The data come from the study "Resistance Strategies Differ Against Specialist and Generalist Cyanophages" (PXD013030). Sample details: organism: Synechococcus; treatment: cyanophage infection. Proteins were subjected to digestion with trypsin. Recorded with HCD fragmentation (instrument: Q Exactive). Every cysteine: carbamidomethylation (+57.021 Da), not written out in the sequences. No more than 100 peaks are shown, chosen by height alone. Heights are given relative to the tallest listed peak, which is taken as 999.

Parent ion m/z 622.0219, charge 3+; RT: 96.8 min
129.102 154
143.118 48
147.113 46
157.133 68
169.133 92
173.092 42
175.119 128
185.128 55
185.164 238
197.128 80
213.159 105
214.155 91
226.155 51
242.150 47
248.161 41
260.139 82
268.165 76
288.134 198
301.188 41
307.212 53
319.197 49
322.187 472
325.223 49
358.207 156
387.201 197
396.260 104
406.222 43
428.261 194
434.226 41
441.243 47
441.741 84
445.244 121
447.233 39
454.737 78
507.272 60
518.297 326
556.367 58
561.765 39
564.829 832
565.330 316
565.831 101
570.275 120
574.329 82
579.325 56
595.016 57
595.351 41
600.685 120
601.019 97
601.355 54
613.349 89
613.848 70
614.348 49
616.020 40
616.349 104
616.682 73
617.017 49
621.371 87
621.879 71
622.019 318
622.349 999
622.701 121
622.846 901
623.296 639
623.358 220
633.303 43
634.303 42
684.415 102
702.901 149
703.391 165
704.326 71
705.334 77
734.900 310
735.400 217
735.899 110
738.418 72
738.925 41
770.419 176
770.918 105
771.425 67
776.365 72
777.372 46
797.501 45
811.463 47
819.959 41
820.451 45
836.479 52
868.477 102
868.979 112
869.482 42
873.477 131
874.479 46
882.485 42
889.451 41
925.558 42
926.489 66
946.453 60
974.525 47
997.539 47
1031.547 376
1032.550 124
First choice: KPVAPGELM(ox)QLQKPVGR (prob. 0.98)
Precursor error: +2.1 ppm
Share of listed intensity explained: 26%
Bonds covered: 9 of 16
Measured neutral mass: 1863.044 Da
Residues whose order the peaks leave open: P5-M9, Q12-K13, P14-G16
What each peak is: 175.119 y1, 428.261 y4, 684.415 y6, 797.501 y7, 925.558 y8, 734.900 y13²⁺, 770.419 y14²⁺, 819.959 y15²⁺, 868.477 y16²⁺, 579.325 y16³⁺, 226.155 b2, 325.223 b3, 396.260 b4, 702.901 y13-CH4SO²⁺, 738.418 y14-CH4SO²⁺, 836.479 y16-CH4SO²⁺, 307.212 b3-H2O, 600.685 p-CH4SO³⁺, 616.020 p-H2O³⁺, 616.349 p-NH3³⁺, 622.019 p³⁺, 268.165 internal PVA, 601.019 p-CH4SO³⁺+i, 601.355 p-CH4SO³⁺+2i, 616.682 p-NH3³⁺+i, 617.017 p-NH3³⁺+2i, 735.400 y13²⁺+i, 735.899 y13²⁺+2i, 738.925 y14-CH4SO²⁺+i, 770.918 y14²⁺+i, 771.425 y14²⁺+2i, 868.979 y16²⁺+i, 869.482 y16²⁺+2i